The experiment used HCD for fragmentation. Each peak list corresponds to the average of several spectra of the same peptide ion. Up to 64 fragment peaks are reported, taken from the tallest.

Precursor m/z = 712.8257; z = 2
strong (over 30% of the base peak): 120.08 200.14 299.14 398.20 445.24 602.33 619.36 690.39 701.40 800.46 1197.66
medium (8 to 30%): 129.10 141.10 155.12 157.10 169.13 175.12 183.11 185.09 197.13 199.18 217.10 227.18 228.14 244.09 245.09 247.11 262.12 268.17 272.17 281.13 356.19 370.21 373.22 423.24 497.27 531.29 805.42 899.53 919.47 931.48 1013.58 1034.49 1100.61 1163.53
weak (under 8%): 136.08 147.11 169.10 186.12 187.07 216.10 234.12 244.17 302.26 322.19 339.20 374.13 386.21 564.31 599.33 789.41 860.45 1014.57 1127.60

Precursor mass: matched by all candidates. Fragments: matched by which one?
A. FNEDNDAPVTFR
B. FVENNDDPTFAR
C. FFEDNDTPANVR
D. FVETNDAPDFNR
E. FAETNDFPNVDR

FNEDNDAPVTFR, option A.

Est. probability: 0.99
Peaks accounted for:
ion	m/z
immonium F	120.08
y1	175.12
a2	234.12
b2-NH3	245.09
b2	262.12
internal APV	268.17
y2	322.19
b3-NH3	374.13
y3	423.24
internal PVTF	445.24
y5-NH3	602.33
y5	619.36
y6	690.39
y7	805.42
y8	919.47
y9	1034.49
y10	1163.53